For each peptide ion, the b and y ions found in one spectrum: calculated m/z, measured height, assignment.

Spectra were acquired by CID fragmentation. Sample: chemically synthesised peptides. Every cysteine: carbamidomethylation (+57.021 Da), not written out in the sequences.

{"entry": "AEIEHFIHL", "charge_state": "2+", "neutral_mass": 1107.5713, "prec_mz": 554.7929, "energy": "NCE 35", "peaks": [[201.09, 114, "b_2+"], [265.16, 97, "y_4++"], [269.16, 171, "y_2+"], [314.17, 104, "b_3+"], [333.69, 62, "y_5++"], [364.17, 9, "b_6++"], [382.24, 123, "y_3+"], [398.21, 67, "y_6++"], [443.21, 34, "b_4+"], [454.75, 549, "y_7++"], [489.25, 1000, "b_8++"], [519.27, 77, "y_8++"], [529.31, 133, "y_4+"], [580.27, 92, "b_5+"], [666.37, 224, "y_5+"], [727.34, 200, "b_6+"], [795.41, 332, "y_6+"], [840.43, 261, "b_7+"], [908.50, 115, "y_7+"], [977.48, 306, "b_8+"], [1037.54, 1, "y_8+"]]}

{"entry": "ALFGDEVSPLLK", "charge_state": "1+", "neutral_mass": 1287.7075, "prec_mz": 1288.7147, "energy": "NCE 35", "peaks": [[373.28, 12, "y_3+"], [389.22, 12, "b_4+"], [470.33, 1000, "y_4+"], [504.25, 42, "b_5+"], [557.37, 695, "y_5+"], [633.29, 86, "b_6+"], [656.43, 279, "y_6+"], [732.36, 141, "b_7+"], [785.48, 625, "y_7+"], [819.39, 175, "b_8+"], [900.50, 100, "y_8+"], [916.44, 86, "b_9+"], [957.53, 255, "y_9+"], [1029.53, 372, "b_10+"], [1104.59, 414, "y_10+"], [1142.61, 438, "b_11+"], [1217.68, 49, "y_11+"]]}

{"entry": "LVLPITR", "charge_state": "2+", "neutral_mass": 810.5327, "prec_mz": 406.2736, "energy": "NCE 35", "peaks": [[175.12, 5, "y_1+"], [213.16, 548, "b_2+"], [243.66, 14, "y_4++"], [276.17, 8, "y_2+"], [300.20, 321, "y_5++"], [326.24, 345, "b_3+"], [349.73, 6, "y_6++"], [389.25, 11, "y_3+"], [423.30, 2, "b_4+"], [486.30, 656, "y_4+"], [536.38, 4, "b_5+"], [599.39, 1000, "y_5+"], [637.43, 3, "b_6+"], [698.46, 16, "y_6+"]]}

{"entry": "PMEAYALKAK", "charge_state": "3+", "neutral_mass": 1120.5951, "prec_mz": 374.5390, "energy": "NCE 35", "peaks": [[147.11, 83, "y_1+"], [173.63, 55, "y_3++"], [218.15, 185, "y_2+"], [229.10, 262, "b_2+"], [230.17, 264, "y_4++"], [265.69, 399, "y_5++"], [346.24, 484, "y_3+"], [347.22, 296, "y_6++"], [358.14, 210, "b_3+"], [382.74, 97, "y_7++"], [429.18, 834, "b_4+"], [447.26, 519, "y_8++"], [459.33, 1000, "y_4+"], [488.25, 83, "b_9++"], [512.78, 883, "y_9++"], [530.37, 764, "y_5+"], [592.24, 541, "b_5+"], [663.28, 249, "b_6+"], [693.43, 109, "y_6+"], [764.47, 148, "y_7+"], [776.36, 46, "b_7+"], [893.51, 18, "y_8+"], [904.46, 19, "b_8+"]]}

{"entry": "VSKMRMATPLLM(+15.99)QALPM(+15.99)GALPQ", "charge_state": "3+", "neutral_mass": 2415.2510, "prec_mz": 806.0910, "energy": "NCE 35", "peaks": [[244.13, 50, "y_2+"], [315.20, 1, "b_3+"], [357.21, 8, "y_3+"], [367.20, 1, "b_6++"], [428.25, 2, "y_4+"], [446.24, 1, "b_4+"], [453.24, 4, "b_8++"], [485.27, 2, "y_5+"], [558.31, 3, "b_10++"], [602.34, 4, "b_5+"], [614.85, 10, "b_11++"], [632.31, 5, "y_6+"], [688.37, 13, "b_12++"], [729.36, 34, "y_7+"], [733.38, 17, "b_6+"], [752.40, 12, "b_13++"], [842.44, 24, "y_8+"], [844.46, 50, "b_15++"], [892.98, 3, "b_16++"], [905.47, 7, "b_8+"], [913.48, 14, "y_9+"], [966.50, 11, "b_17++"], [986.01, 5, "y_18++"], [995.01, 9, "b_18++"], [1002.52, 2, "b_9+"], [1030.53, 65, "b_19++"], [1041.54, 6, "y_10+"], [1051.54, 7, "y_19++"], [1087.07, 1000, "b_20++"], [1115.58, 2, "y_20++"], [1115.61, 2, "b_10+"], [1135.60, 62, "b_21++"], [1188.58, 5, "y_11+"], [1228.69, 2, "b_11+"], [1301.66, 2, "y_12+"], [1375.73, 1, "b_12+"], [1414.74, 1, "y_13+"], [1511.80, 4, "y_14+"], [1574.82, 1, "b_14+"], [1683.88, 1, "y_16+"], [1687.91, 2, "b_15+"], [1784.96, 1, "b_16+"], [1931.99, 1, "b_17+"]]}

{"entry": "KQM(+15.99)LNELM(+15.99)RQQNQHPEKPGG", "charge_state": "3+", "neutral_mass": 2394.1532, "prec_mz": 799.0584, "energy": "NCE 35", "peaks": [[230.11, 92, "y_3+"], [244.13, 13, "y_5++"], [257.16, 14, "b_2+"], [259.14, 8, "b_4++"], [316.17, 4, "b_5++"], [358.21, 164, "y_4+"], [380.69, 5, "b_6++"], [404.20, 8, "b_3+"], [425.21, 10, "y_8++"], [482.24, 12, "y_9++"], [487.25, 19, "y_5+"], [517.28, 6, "b_4+"], [546.27, 47, "y_10++"], [584.30, 521, "y_6+"], [610.29, 22, "y_11++"], [631.32, 82, "b_5+"], [652.83, 85, "b_10++"], [688.34, 107, "y_12++"], [716.86, 218, "b_11++"], [721.36, 111, "y_7+"], [760.37, 162, "b_6+"], [761.86, 335, "y_13++"], [773.88, 269, "b_12++"], [818.40, 70, "y_14++"], [837.91, 124, "b_13++"], [849.42, 10, "y_8+"], [873.45, 26, "b_7+"], [882.93, 40, "y_15++"], [906.44, 911, "b_14++"], [939.95, 112, "y_16++"], [954.96, 34, "b_15++"], [963.46, 56, "y_9+"], [1019.48, 719, "b_16++"], [1020.49, 57, "b_8+"], [1083.53, 1000, "b_17++"], [1091.52, 25, "y_10+"], [1134.04, 341, "y_19++"], [1160.57, 3, "b_19++"], [1176.59, 4, "b_9+"], [1219.58, 23, "y_11+"], [1304.64, 15, "b_10+"], [1522.72, 5, "y_13+"], [1546.75, 2, "b_12+"], [1674.81, 10, "b_13+"], [1811.86, 12, "b_14+"]]}

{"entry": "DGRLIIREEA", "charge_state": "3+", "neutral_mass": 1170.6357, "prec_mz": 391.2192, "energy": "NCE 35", "peaks": [[165.08, 2, "b_3++"], [173.06, 5, "b_2+"], [219.10, 9, "y_2+"], [221.62, 12, "b_4++"], [252.62, 4, "y_4++"], [278.17, 259, "b_5++"], [309.17, 209, "y_5++"], [329.16, 22, "b_3+"], [334.71, 112, "b_6++"], [348.14, 27, "y_3+"], [365.71, 44, "y_6++"], [412.76, 126, "b_7++"], [422.25, 6, "y_7++"], [442.24, 103, "b_4+"], [477.28, 128, "b_8++"], [500.30, 34, "y_8++"], [504.24, 280, "y_4+"], [541.80, 1000, "b_9++"], [555.32, 247, "b_5+"], [617.33, 548, "y_5+"], [668.41, 5, "b_6+"], [730.41, 10, "y_6+"], [824.51, 1, "b_7+"], [843.49, 1, "y_7+"], [953.55, 1, "b_8+"]]}

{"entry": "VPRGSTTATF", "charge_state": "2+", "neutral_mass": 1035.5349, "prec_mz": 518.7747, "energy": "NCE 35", "peaks": [[166.09, 245, "y_1+"], [197.13, 7, "b_2+"], [249.15, 51, "b_5++"], [267.13, 602, "y_2+"], [338.17, 45, "y_3+"], [350.19, 6, "b_7++"], [353.23, 45, "b_3+"], [385.71, 71, "b_8++"], [410.25, 37, "b_4+"], [420.71, 10, "y_8++"], [436.24, 591, "b_9++"], [439.22, 20, "y_4+"], [469.24, 104, "y_9++"], [497.28, 46, "b_5+"], [540.27, 11, "y_5+"], [598.33, 44, "b_6+"], [627.30, 7, "y_6+"], [684.32, 13, "y_7+"], [699.38, 161, "b_7+"], [770.42, 1000, "b_8+"], [840.42, 18, "y_8+"], [871.46, 384, "b_9+"], [937.47, 14, "y_9+"]]}

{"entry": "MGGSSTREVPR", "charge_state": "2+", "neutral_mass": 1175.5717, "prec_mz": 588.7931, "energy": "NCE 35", "peaks": [[175.12, 204, "y_1+"], [189.07, 38, "b_2+"], [246.09, 54, "b_3+"], [272.17, 404, "y_2+"], [328.70, 32, "y_5++"], [333.12, 215, "b_4+"], [339.16, 18, "b_7++"], [371.24, 729, "y_3+"], [379.22, 90, "y_6++"], [422.74, 139, "y_7++"], [453.21, 26, "b_9++"], [466.25, 98, "y_8++"], [500.28, 315, "y_4+"], [521.20, 85, "b_6+"], [523.27, 187, "y_10++"], [656.38, 67, "y_5+"], [677.30, 174, "b_7+"], [757.43, 38, "y_6+"], [806.35, 884, "b_8+"], [844.46, 98, "y_7+"], [905.41, 1000, "b_9+"], [931.50, 16, "y_8+"], [988.52, 7, "y_9+"], [1002.47, 404, "b_10+"]]}

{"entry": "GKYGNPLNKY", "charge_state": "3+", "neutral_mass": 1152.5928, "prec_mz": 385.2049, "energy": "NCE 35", "peaks": [[136.07, 45, "Imm-Y"], [175.10, 34, "b_3++"], [182.08, 82, "y_1+"], [186.12, 67, "b_2+"], [212.61, 5, "y_3++"], [260.63, 25, "b_5++"], [269.16, 12, "y_4++"], [309.16, 133, "b_6++"], [310.18, 98, "y_2+"], [317.68, 1000, "y_5++"], [349.19, 11, "b_3+"], [365.70, 583, "b_7++"], [374.70, 29, "y_6++"], [403.21, 8, "y_7++"], [406.21, 27, "b_4+"], [422.72, 11, "b_8++"], [424.22, 849, "y_3+"], [484.75, 63, "y_8++"], [486.77, 63, "b_9++"], [520.25, 167, "b_5+"], [537.30, 80, "y_4+"], [548.79, 7, "y_9++"], [617.30, 23, "b_6+"], [634.36, 71, "y_5+"], [730.39, 3, "b_7+"], [748.40, 1, "y_6+"], [844.43, 3, "b_8+"]]}

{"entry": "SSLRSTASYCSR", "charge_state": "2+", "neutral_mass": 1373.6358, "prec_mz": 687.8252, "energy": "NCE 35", "peaks": [[262.15, 59, "y_2+"], [288.16, 22, "b_3+"], [316.67, 25, "b_6++"], [352.19, 9, "b_7++"], [372.16, 24, "y_6++"], [422.18, 91, "y_3+"], [444.26, 271, "b_4+"], [466.20, 5, "y_8++"], [477.24, 10, "b_9++"], [531.29, 82, "b_5+"], [544.25, 99, "y_9++"], [557.25, 33, "b_10++"], [585.24, 186, "y_4+"], [600.77, 176, "b_11++"], [600.79, 176, "y_10++"], [632.34, 93, "b_6+"], [644.31, 106, "y_11++"], [672.28, 396, "y_5+"], [703.37, 114, "b_7+"], [743.31, 367, "y_6+"], [790.41, 170, "b_8+"], [844.36, 374, "y_7+"], [931.39, 1000, "y_8+"], [953.47, 397, "b_9+"], [1087.49, 18, "y_9+"], [1113.50, 233, "b_10+"], [1200.53, 143, "b_11+"], [1200.58, 143, "y_10+"]]}

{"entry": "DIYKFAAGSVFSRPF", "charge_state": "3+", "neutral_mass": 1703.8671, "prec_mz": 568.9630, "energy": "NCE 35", "peaks": [[166.09, 42, "y_1+"], [210.12, 1, "y_3++"], [229.12, 66, "b_2+"], [263.14, 150, "y_2+"], [327.17, 133, "y_5++"], [334.18, 8, "b_5++"], [376.71, 54, "y_6++"], [392.18, 14, "b_3+"], [405.21, 15, "b_7++"], [419.24, 116, "y_3+"], [420.22, 39, "y_7++"], [433.72, 17, "b_8++"], [448.73, 15, "y_8++"], [477.24, 134, "b_9++"], [484.25, 26, "y_9++"], [506.27, 291, "y_4+"], [519.77, 301, "y_10++"], [520.28, 86, "b_4+"], [526.77, 385, "b_10++"], [593.31, 11, "y_11++"], [600.31, 195, "b_11++"], [643.82, 204, "b_12++"], [653.34, 1000, "y_5+"], [657.35, 23, "y_12++"], [667.34, 8, "b_5+"], [721.88, 611, "b_13++"], [738.89, 162, "y_13++"], [752.41, 41, "y_6+"], [770.40, 206, "b_14++"], [795.43, 4, "y_14++"], [809.42, 33, "b_7+"], [839.44, 7, "y_7+"], [866.44, 20, "b_8+"], [896.46, 10, "y_8+"], [953.47, 109, "b_9+"], [967.50, 7, "y_9+"], [1038.54, 3, "y_10+"], [1052.54, 111, "b_10+"], [1199.61, 1, "b_11+"], [1313.70, 1, "y_12+"]]}